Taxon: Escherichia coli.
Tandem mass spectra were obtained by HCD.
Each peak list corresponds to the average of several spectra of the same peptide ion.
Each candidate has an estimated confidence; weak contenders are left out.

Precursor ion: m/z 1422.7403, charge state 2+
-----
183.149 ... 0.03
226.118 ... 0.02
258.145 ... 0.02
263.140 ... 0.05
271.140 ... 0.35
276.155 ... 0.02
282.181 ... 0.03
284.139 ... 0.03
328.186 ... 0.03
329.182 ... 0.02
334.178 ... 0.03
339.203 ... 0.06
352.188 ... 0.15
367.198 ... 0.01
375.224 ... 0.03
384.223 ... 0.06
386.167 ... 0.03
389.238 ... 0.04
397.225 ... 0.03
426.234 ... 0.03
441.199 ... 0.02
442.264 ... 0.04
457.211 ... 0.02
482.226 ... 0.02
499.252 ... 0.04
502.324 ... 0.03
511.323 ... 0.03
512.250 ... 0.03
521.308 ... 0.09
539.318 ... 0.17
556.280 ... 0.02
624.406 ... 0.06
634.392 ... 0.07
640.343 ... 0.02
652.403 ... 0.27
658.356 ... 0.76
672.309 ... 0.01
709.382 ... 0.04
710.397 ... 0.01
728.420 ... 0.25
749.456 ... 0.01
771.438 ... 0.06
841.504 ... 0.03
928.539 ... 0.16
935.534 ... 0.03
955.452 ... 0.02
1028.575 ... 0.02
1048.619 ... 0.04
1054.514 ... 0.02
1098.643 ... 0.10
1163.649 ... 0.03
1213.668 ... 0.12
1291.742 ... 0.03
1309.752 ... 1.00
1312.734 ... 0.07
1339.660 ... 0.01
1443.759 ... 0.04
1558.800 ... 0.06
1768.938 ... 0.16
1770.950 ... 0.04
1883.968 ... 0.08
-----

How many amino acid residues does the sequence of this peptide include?
Residue count: 26.

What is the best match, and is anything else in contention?
M[Oxidation]SKSKGNVIDPLDMVDGISLPELLEK
Confidence: 99%

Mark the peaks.
258.145: y2-H2O+, 271.140: internal GNV, 276.155: y2+, 328.186: internal VID, 384.223: internal GNVI, 389.238: y3+, 441.199: internal DPLD, 457.211: internal PLDM, 502.324: y4+, 556.280: internal PLDMV, 728.420: y6+, 841.504: y7+, 928.539: y8+, 1098.643: y10+, 1213.668: y11+, 1312.734: y12+, 1558.800: y14+, 1768.938: y16+, 1883.968: y17+